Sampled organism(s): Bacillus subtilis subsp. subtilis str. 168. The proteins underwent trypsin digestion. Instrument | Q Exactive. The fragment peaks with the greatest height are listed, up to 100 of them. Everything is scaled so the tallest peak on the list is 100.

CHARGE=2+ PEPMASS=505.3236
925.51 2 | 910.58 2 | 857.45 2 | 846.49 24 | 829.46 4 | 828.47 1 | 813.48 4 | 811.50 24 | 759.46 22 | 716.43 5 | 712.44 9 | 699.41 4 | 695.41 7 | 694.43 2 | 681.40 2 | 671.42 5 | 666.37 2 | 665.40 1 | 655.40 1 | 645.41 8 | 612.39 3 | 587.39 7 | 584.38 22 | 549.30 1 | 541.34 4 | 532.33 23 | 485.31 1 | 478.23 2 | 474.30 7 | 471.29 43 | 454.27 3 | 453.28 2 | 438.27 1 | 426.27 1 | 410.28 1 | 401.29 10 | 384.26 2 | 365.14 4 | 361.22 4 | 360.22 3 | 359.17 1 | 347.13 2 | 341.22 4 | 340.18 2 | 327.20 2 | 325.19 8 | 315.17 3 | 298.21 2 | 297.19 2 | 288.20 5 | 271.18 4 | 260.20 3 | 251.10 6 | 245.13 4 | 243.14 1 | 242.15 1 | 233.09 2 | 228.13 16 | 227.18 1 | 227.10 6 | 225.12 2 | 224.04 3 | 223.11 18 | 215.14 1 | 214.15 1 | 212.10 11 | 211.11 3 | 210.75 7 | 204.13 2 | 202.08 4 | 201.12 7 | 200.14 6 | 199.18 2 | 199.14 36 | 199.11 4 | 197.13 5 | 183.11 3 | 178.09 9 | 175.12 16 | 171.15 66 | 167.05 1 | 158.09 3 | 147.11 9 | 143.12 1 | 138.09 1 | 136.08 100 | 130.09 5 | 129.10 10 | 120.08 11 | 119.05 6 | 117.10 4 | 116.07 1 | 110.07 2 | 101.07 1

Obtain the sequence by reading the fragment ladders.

Given a precursor m/z of 505.3236 and a charge of 2+, the neutral mass equals 1008.633 Da.

y ladder, starting at 19.018 for water plus a proton, read from the C-terminus:
y1 147.11: +128.09 = K
y2 260.20: +113.09 = L/I
y4 471.29: +211.09 = tentatively N + P, order unknown
y5 584.38: +113.09 = L/I
y6 712.44: +128.06 = Q
y7 811.50: +99.06 = V
y8 910.58: +99.08 = V
From the last y ion to the intact peptide (MH+): 99.06 = V

Reading from the N-terminal end, the b series starts at a proton (1.007):
b2 199.14: +198.13 = possibly V + V
b3 298.21: +99.07 = V
b4 426.27: +128.06 = Q

Result: VVVQL{211.09}LK, incomplete where a mass is shown. I and L are not distinguished.

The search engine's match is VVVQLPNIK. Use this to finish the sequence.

PN weighs 211.096, for the gap of 211.09.
The peptide's calculated mass is 1008.633 Da.

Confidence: 0.99
Peak annotations: [(147.11, "y1 +K"), (260.20, "y2 +I"), (471.29, "y4 +PN"), (584.38, "y5 +L"), (712.44, "y6 +Q"), (811.50, "y7 +V"), (910.58, "y8 +V"), (199.14, "b2 +VV"), (298.21, "b3 +V"), (426.27, "b4 +Q"), (129.10, "y1-H2O"), (130.09, "y1-NH3"), (453.28, "y4-H2O"), (454.27, "y4-NH3"), (695.41, "y6-NH3"), (171.15, "a2"), (325.19, "int. LPN"), (327.20, "int. VVQ"), (341.22, "int. VQL"), (438.27, "int. VQLP"), (101.07, "Imm-Q")]